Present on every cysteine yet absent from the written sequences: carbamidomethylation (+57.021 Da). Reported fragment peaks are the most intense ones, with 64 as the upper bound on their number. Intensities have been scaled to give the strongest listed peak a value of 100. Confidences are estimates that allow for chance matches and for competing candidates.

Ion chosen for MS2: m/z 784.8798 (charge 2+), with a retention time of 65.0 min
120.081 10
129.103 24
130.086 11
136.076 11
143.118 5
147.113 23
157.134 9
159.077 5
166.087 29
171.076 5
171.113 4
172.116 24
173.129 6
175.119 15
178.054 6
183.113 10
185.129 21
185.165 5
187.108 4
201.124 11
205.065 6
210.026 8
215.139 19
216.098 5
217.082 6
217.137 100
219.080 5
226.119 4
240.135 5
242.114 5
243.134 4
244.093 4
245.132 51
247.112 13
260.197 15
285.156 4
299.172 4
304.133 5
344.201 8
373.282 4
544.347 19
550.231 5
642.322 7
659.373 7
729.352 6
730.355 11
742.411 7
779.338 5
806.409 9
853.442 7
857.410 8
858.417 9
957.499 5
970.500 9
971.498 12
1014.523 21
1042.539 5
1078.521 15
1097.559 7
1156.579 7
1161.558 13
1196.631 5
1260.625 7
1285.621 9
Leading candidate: MIVM(+15.99)GSQM(+15.99)DGNLLK
Match probability: 0.99
Lower-ranked matches: none in contention
Chemical formula: C64H113N17O22S3; Error: +2.7 ppm; Intensity explained: 48%; Bond coverage: 9 of 13; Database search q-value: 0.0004; Precursor neutral mass: 1567.745 Da; Residues whose order the peaks leave open: M1-I2, G5-Q7, G10-N11
Identified fragments:
120.081 10 n/a
129.103 24 y1-H2O
130.086 11 y1-NH3
136.076 11 n/a
143.118 5 n/a
147.113 23 y1
157.134 9 n/a
159.077 5 n/a
166.087 29 n/a
171.076 5 n/a
171.113 4 n/a
172.116 24 n/a
173.129 6 n/a
175.119 15 n/a
178.054 6 n/a
183.113 10 n/a
185.129 21 n/a
185.165 5 n/a
187.108 4 n/a
201.124 11 n/a
205.065 6 n/a
210.026 8 n/a
215.139 19 n/a
216.098 5 n/a
217.082 6 n/a
217.137 100 a2
219.080 5 n/a
226.119 4 n/a
240.135 5 n/a
242.114 5 n/a
243.134 4 n/a
244.093 4 n/a
245.132 51 b2
247.112 13 n/a
260.197 15 y2
285.156 4 internal GNL
299.172 4 n/a
304.133 5 internal VM(+15.99)G
344.201 8 b3
373.282 4 y3
544.347 19 y5
550.231 5 n/a
642.322 7 n/a
659.373 7 y6
729.352 6 n/a
730.355 11 n/a
742.411 7 y7-CH4SO
779.338 5 n/a
806.409 9 y7
853.442 7 n/a
857.410 8 n/a
858.417 9 n/a
957.499 5 y9-CH4SO
970.500 9 n/a
971.498 12 n/a
1014.523 21 y10-CH4SO
1042.539 5 n/a
1078.521 15 y10
1097.559 7 n/a
1156.579 7 n/a
1161.558 13 y11-CH4SO
1196.631 5 n/a
1260.625 7 y12-CH4SO
1285.621 9 n/a

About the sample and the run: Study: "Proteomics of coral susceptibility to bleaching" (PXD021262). Sample conditions: organism: Montipora capitata; material: coral tissue and skeletal matrix. The digesting enzyme was trypsin. For these measurements the instrument was Q Exactive and fragmentation was done by HCD.